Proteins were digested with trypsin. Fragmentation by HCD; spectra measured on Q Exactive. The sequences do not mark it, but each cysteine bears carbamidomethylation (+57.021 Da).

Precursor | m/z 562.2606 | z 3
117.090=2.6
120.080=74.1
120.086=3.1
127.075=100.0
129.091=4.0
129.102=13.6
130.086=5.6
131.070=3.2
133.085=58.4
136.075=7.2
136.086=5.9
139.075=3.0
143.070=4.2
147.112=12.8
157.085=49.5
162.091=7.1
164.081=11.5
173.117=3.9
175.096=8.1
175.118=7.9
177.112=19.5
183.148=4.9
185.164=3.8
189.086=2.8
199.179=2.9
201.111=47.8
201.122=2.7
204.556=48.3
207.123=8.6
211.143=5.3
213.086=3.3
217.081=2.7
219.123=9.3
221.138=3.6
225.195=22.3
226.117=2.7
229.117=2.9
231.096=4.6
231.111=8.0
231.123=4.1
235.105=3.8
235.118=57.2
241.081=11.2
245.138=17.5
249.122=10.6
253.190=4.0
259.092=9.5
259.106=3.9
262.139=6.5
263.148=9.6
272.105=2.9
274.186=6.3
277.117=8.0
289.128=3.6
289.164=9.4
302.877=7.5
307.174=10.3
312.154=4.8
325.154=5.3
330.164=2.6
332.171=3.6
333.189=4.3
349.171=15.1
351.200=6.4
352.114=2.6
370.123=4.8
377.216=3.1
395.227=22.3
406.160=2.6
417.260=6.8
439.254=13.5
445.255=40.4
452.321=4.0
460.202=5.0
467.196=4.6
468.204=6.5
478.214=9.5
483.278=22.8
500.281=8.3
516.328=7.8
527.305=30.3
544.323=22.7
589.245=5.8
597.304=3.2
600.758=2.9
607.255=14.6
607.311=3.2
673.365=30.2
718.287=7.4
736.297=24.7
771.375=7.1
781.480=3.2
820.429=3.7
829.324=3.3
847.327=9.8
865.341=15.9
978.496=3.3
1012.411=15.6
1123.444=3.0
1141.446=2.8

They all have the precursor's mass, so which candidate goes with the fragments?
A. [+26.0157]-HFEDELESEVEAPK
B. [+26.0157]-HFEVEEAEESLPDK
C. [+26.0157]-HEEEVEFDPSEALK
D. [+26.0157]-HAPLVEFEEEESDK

The answer is D, [+26.0157]-HAPLVEFEEEESDK. The matched b and y ions number 2 for A, 4 for B, 2 for C and 16 for D.

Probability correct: 85%
Assigned peaks:
| m/z | ion |
|---|---|
| 120.080 | imm(F) |
| 129.102 | y_1-18 |
| 130.086 | y_1-17 |
| 136.086 | a_1 |
| 147.112 | y_1 |
| 164.081 | b_1 |
| 207.123 | a_2 |
| 231.096 | y_4-17^2 |
| 235.118 | b_2 |
| 262.139 | y_2 |
| 332.171 | b_3 |
| 349.171 | y_3 |
| 406.160 | internal-EFE |
| 417.260 | a_4 |
| 439.254 | internal-PLVE |
| 445.255 | b_4 |
| 460.202 | y_4-18 |
| 478.214 | y_4 |
| 516.328 | a_5 |
| 544.323 | b_5 |
| 589.245 | y_5-18 |
| 607.255 | y_5 |
| 673.365 | b_6 |
| 718.287 | y_6-18 |
| 736.297 | y_6 |
| 820.429 | b_7 |
| 847.327 | y_7-18 |
| 865.341 | y_7 |
| 1012.411 | y_8 |
| 1123.444 | y_9-18 |
| 1141.446 | y_9 |